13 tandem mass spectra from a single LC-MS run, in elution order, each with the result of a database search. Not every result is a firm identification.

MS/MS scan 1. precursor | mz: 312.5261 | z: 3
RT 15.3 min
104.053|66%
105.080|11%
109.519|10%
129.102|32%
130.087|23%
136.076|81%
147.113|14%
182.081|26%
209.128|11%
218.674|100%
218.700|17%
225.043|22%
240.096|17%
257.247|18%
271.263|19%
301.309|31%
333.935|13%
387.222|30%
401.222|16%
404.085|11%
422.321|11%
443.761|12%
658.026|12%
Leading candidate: unassigned

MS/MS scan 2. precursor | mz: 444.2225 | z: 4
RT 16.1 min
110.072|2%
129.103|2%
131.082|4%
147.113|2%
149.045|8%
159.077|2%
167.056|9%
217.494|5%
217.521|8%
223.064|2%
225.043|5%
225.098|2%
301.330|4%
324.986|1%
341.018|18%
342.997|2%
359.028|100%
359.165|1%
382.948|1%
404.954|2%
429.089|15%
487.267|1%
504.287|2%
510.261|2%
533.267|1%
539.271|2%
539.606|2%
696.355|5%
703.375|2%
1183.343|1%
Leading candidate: SASHASREMEALNRSK (very likely)
Fragment annotation: Imm-H = 110.07 | y1-H2O = 129.10 | a2 = 131.08 | y1 = 147.11 | b2 = 159.08 | y13^4 = 382.95 | y4-NH3 = 487.27 | y4 = 504.29 | y13^3 = 510.26 | y9^2 = 539.27 | y12^2 = 696.36

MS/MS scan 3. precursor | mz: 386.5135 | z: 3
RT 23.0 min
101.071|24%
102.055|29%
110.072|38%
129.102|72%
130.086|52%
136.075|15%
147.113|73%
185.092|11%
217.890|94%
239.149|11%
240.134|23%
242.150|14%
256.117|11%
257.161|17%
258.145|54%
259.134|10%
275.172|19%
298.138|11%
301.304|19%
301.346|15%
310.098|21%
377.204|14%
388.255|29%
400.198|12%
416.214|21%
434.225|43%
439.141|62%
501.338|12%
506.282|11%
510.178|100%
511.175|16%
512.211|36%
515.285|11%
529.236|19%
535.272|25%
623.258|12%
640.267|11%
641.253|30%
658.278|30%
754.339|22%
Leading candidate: none found

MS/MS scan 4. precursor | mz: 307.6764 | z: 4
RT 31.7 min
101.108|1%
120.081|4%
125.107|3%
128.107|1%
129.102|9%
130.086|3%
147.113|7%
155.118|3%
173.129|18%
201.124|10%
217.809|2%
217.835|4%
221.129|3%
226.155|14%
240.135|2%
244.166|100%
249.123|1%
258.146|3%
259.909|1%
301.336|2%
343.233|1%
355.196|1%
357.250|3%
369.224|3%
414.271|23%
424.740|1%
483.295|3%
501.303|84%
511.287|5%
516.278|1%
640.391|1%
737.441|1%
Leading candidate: LTFEPHRSIK (very likely)
Fragment annotation: Imm-K = 101.11 | Imm-F = 120.08 | y1-H2O = 129.10 | y1-NH3 = 130.09 | y1 = 147.11 | y6^2 = 369.22 | y7-H2O^2 = 424.74 | y5 = 640.39 | y6 = 737.44

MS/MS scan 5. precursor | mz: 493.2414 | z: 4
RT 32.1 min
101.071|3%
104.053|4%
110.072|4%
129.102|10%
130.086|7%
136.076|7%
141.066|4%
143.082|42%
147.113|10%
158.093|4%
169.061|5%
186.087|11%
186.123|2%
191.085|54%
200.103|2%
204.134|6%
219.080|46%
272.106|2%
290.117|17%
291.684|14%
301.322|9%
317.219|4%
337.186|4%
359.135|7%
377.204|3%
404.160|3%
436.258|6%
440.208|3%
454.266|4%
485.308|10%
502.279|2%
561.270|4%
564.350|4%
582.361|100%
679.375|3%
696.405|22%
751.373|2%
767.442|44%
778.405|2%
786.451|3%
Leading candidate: AQHEREQLECQLQTEK (very likely)
Fragment annotation: Imm-Q = 101.07 | Imm-H = 110.07 | y1-H2O = 129.10 | y1-NH3 = 130.09 | y1 = 147.11 | b2 = 200.10 | y3 = 377.20 | b7^2 = 440.21 | b9^2 = 561.27

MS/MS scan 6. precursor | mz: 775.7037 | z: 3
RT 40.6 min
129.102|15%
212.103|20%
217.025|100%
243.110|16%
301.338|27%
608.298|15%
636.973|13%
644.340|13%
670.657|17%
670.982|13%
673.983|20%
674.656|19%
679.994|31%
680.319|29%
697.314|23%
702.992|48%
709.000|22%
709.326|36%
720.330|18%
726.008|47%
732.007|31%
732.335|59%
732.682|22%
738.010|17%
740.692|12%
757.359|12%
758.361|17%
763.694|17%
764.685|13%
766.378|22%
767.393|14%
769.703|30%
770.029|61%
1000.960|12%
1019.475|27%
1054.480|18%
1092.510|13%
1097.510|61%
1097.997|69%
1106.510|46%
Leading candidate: no peptide assigned

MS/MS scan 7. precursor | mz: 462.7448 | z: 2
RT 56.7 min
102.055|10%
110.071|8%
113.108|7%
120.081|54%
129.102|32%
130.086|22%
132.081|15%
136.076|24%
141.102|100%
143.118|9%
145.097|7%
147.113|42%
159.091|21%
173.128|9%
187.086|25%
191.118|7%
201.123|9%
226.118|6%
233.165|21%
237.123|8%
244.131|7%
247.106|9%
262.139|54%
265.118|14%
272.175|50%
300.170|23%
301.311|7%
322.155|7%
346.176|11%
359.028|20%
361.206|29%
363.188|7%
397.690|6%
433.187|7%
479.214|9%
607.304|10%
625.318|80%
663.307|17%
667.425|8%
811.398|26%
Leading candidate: LWYTVDK (very likely)
Fragment annotation: y1-H2O = 129.10 | y1-NH3 = 130.09 | Imm-Y = 136.08 | y1 = 147.11 | Imm-W = 159.09 | int(TV-CO) = 173.13 | int(TV) = 201.12 | int(YT-CO) = 237.12 | y2-H2O = 244.13 | int(YT-H2O) = 247.11 | y2 = 262.14 | int(YT) = 265.12 | a2 = 272.18 | b2 = 300.17 | y3 = 361.21 | y6-NH3^2 = 397.69 | int(YTVD) = 479.21 | y5-H2O = 607.30 | y5 = 625.32 | y6 = 811.40

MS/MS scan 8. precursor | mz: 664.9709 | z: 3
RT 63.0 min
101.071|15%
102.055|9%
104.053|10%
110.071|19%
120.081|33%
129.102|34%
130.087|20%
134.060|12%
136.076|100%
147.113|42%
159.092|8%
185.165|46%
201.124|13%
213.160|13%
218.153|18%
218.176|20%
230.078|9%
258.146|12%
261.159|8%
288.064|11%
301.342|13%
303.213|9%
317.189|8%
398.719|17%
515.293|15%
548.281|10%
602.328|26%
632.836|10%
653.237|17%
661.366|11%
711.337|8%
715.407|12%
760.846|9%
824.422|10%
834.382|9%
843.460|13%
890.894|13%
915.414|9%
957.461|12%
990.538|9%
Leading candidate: none found

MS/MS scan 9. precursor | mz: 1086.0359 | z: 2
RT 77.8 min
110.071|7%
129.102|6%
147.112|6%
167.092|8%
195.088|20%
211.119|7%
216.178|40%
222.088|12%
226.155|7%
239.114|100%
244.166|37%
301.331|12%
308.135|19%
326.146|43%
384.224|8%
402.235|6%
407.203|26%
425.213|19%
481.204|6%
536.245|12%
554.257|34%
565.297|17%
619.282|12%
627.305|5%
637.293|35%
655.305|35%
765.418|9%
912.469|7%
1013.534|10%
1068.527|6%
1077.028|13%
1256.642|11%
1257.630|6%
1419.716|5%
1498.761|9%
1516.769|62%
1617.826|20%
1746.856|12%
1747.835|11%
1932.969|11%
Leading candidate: unassigned

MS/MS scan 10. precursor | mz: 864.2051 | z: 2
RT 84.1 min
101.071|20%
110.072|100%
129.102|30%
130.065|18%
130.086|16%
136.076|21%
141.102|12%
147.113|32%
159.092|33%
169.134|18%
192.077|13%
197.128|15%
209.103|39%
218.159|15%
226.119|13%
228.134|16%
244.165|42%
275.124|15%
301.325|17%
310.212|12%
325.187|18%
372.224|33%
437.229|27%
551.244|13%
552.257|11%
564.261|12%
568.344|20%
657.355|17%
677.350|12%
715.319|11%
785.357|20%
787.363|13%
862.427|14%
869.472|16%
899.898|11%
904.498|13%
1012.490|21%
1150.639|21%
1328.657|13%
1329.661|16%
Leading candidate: no reliable match

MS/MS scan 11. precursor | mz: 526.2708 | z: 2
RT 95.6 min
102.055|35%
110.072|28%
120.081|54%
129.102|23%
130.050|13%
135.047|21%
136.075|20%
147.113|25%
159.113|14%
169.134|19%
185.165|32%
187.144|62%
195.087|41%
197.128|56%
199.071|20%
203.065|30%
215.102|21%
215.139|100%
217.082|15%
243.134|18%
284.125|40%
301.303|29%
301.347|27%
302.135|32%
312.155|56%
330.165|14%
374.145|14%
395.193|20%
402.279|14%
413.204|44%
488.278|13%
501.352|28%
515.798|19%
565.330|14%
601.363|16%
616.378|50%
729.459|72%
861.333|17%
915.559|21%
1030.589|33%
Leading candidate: no peptide assigned

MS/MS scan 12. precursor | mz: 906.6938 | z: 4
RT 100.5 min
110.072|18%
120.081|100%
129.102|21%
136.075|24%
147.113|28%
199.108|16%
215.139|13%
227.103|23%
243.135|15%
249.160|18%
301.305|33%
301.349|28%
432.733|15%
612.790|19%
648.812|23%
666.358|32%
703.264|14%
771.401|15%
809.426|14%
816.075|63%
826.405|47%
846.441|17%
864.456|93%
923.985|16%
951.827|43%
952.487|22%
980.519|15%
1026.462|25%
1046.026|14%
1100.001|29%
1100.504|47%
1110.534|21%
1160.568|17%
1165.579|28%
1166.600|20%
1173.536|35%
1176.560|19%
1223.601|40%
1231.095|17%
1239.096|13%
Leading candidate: no reliable match

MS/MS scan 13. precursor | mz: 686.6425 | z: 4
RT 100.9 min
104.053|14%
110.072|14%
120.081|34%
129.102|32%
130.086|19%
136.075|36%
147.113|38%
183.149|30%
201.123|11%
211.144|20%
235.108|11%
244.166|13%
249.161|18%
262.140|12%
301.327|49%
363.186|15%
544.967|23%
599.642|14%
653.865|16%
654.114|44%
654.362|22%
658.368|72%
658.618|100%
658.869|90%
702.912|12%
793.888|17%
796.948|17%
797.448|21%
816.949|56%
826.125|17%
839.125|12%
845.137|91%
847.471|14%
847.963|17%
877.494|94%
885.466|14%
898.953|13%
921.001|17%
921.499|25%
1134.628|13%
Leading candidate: IPGTVVRSSTIPEQLGRISYLLTDK (very likely)
Fragment annotation: y1-H2O = 129.10 | y1-NH3 = 130.09 | Imm-Y = 136.08 | y1 = 147.11 | a2 = 183.15 | b2 = 211.14 | y2 = 262.14 | y3 = 363.19 | y14^3 = 544.97 | y24^4 = 658.37 | y24^4 isotope = 658.62 | y24^4 2nd isotope = 658.87 | y14^2 = 816.95 | y22^3 = 826.13 | y23^3 = 845.14 | y24^3 = 877.49 | b21^2 = 1134.63

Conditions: The sample is from Mus musculus. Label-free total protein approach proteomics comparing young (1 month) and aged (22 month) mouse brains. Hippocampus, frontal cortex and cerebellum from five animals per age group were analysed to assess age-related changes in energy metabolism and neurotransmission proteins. The sample: strain: C57BL/10J; extract: SDS lysate, MED FASP LysC and trypsin digest. Digested with trypsin. MS2 spectra: HCD, acquired on Q Exactive HF.